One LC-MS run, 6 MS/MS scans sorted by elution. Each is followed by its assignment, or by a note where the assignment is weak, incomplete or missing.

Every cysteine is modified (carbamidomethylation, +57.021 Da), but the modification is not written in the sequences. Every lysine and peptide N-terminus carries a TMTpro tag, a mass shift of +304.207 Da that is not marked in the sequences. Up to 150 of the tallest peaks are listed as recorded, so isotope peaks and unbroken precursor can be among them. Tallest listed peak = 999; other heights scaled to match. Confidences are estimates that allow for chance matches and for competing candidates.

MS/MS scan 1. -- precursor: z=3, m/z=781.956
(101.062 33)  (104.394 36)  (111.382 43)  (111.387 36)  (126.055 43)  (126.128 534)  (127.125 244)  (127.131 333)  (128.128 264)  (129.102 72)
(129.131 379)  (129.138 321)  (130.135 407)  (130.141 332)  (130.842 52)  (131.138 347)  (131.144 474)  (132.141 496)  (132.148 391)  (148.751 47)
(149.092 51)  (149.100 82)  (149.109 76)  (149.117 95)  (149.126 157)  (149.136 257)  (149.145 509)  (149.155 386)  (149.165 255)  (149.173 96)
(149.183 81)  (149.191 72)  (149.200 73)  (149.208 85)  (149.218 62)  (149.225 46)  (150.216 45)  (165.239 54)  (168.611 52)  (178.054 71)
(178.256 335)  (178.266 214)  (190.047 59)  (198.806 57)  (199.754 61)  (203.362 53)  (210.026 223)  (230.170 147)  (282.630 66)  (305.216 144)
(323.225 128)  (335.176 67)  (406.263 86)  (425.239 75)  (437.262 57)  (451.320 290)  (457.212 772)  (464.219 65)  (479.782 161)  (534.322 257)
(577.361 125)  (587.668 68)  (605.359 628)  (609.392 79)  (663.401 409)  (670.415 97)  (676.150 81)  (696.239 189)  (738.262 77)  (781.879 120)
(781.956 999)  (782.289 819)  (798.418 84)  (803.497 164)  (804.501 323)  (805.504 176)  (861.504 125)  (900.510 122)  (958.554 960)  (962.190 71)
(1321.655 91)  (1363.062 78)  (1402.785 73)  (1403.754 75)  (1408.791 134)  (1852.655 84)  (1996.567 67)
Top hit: unassigned

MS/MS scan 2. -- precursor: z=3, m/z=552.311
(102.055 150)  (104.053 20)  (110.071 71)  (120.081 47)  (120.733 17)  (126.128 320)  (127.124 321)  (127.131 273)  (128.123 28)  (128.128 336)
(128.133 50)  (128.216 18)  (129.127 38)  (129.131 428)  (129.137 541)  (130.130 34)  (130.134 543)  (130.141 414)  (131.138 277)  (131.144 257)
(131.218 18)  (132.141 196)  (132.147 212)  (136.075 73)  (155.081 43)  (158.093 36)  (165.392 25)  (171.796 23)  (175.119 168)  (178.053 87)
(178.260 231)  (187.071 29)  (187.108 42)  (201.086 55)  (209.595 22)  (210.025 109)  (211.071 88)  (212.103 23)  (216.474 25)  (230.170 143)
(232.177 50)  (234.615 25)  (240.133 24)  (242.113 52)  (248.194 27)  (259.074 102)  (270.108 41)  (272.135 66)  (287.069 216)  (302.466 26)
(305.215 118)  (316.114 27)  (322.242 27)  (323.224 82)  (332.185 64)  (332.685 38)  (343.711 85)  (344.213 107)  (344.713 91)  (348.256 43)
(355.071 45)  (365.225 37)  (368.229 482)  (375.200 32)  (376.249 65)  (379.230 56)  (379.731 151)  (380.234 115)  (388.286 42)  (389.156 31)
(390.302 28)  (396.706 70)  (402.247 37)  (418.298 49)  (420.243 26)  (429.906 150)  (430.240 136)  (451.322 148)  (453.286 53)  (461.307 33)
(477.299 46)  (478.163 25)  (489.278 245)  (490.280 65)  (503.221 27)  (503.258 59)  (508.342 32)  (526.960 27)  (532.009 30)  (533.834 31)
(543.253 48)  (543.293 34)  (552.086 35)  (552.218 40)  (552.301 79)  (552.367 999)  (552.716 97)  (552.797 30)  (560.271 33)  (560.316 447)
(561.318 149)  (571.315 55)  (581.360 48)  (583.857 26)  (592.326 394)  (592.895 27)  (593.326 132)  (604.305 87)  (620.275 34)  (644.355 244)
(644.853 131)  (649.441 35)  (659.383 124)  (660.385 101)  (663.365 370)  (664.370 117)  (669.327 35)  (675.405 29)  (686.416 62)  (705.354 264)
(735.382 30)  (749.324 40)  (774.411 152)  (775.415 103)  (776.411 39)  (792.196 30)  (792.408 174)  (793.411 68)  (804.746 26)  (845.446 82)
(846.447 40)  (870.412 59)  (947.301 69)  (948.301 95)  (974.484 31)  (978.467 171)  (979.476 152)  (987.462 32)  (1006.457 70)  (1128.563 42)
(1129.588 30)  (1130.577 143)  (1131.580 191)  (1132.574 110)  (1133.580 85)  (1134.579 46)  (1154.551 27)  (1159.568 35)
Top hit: unassigned

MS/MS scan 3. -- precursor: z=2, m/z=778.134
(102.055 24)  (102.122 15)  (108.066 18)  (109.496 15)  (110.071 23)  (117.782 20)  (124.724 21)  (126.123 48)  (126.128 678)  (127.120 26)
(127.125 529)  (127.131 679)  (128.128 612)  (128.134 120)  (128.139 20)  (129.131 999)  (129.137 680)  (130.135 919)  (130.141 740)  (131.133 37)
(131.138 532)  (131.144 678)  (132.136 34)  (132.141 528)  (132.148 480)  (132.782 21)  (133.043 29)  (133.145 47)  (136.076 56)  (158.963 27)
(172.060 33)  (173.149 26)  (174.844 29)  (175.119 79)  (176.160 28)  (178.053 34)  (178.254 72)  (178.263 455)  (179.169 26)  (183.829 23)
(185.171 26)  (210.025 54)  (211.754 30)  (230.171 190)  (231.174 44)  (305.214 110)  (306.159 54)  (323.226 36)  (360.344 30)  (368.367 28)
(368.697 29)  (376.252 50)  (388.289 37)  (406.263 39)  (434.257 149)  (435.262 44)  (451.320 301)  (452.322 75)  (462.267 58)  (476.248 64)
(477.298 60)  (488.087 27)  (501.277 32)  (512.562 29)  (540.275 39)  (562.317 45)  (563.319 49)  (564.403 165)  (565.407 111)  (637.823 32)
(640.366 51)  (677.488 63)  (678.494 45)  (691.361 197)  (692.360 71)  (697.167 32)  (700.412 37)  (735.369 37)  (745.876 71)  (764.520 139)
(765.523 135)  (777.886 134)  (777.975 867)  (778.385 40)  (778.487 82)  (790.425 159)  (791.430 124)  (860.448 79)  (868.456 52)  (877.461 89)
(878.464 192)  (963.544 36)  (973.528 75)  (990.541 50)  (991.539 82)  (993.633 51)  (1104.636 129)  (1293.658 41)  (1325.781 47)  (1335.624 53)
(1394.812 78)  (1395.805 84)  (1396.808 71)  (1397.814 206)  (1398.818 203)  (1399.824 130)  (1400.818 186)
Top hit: unknown

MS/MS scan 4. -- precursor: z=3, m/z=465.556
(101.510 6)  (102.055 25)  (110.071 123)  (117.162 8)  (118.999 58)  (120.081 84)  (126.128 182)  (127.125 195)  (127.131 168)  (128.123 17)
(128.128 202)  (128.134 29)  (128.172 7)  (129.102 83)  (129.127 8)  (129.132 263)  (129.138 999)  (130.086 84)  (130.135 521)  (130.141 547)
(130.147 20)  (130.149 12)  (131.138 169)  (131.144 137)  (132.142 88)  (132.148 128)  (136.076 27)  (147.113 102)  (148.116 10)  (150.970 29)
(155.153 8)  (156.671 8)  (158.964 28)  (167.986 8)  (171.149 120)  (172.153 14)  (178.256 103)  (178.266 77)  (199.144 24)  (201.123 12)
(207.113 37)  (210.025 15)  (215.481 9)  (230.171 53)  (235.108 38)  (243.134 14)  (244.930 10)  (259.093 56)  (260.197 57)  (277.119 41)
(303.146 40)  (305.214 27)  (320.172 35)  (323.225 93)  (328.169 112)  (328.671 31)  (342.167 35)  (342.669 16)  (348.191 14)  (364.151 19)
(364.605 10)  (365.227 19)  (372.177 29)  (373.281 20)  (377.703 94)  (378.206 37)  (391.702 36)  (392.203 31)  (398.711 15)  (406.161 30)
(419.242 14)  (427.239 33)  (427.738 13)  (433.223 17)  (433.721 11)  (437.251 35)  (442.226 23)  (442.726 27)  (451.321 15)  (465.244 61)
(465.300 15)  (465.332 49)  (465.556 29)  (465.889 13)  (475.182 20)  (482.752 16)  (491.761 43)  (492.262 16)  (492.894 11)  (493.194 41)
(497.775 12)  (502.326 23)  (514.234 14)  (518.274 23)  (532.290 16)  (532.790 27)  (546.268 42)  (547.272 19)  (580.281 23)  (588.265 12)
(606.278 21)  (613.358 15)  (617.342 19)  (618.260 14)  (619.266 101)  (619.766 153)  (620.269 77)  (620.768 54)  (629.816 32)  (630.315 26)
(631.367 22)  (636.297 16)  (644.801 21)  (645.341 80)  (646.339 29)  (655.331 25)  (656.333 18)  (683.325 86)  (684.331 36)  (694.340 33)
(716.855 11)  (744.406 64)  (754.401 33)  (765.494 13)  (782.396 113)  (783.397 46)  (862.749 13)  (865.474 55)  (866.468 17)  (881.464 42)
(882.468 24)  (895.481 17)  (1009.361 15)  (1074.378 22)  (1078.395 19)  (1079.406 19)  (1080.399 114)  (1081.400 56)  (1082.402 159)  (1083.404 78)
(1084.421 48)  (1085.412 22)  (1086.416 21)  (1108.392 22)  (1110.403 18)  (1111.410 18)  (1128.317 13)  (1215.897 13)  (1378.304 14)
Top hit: no reliable match

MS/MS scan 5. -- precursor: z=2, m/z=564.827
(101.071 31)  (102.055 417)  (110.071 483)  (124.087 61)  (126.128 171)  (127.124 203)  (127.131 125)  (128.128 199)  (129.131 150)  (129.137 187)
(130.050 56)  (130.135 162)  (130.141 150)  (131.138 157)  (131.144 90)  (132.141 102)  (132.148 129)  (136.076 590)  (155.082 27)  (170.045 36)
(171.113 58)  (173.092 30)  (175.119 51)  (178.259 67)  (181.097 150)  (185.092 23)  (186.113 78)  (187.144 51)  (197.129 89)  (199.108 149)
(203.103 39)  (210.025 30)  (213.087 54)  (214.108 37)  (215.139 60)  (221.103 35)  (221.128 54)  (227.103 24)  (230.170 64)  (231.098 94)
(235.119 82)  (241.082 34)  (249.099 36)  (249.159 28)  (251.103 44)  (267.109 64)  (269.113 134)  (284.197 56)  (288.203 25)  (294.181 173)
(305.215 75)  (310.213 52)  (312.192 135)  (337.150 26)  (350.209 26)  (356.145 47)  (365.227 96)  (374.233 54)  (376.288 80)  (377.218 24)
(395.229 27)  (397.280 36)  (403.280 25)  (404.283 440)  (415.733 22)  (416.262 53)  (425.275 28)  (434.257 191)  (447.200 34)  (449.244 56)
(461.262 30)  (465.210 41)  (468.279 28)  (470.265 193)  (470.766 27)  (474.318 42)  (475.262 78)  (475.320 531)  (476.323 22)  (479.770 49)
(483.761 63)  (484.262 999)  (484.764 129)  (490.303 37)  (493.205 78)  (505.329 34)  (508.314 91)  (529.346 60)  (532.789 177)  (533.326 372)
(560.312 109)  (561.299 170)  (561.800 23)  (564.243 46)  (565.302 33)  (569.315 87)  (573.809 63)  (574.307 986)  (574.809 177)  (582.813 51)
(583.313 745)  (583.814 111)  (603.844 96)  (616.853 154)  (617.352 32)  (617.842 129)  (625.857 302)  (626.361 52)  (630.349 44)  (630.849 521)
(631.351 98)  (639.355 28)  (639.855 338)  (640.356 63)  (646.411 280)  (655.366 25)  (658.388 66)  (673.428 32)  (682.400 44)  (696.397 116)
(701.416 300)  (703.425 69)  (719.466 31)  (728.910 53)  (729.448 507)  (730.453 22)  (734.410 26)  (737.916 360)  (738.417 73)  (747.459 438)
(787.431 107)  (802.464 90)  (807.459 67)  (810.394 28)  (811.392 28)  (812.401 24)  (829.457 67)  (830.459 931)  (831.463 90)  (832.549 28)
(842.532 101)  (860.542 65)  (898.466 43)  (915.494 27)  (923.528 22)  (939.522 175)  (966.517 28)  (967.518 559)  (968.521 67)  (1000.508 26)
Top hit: EVITIYS, 55%; alternatively something unlisted, 45%
Annotation:
- 136.076: imm. Y
- 729.448: b4-H2O
- 747.459: b4
- 102.055: imm. E
- 533.326: b2
- 646.411: b3
- 127.124: tag reporter
- 128.128: tag reporter
- 434.257: b1
- 129.137: tag reporter
- 126.128: tag reporter
- 130.135: tag reporter
- 131.138: tag reporter
- 130.141: tag reporter
- 129.131: tag reporter
- 269.113: y2
- 132.148: tag reporter
- 127.131: tag reporter
- 132.141: tag reporter
- 842.532: b5-H2O
- 131.144: tag reporter
- 305.215: tag ion
- 860.542: b5
- 251.103: y2-H2O
- 505.329: a2
- 719.466: a4
- 832.549: a5
- 730.453: b4-H2O+i

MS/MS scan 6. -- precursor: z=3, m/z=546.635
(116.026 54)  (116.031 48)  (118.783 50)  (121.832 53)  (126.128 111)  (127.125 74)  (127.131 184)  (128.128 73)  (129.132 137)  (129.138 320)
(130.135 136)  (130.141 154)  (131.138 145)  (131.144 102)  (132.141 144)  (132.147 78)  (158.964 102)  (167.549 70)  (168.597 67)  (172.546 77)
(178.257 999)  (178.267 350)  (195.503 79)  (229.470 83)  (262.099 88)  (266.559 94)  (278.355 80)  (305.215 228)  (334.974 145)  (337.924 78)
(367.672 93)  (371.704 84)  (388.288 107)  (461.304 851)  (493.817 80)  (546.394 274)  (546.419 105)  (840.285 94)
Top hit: no confident match

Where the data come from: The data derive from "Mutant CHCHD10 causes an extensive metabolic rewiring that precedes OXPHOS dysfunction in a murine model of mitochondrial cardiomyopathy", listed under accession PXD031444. The sample derives from Mus musculus. Sample conditions: material: heart. The proteins were cleaved with trypsin. The instrument was Orbitrap Fusion Lumos, and the fragmentation method was HCD.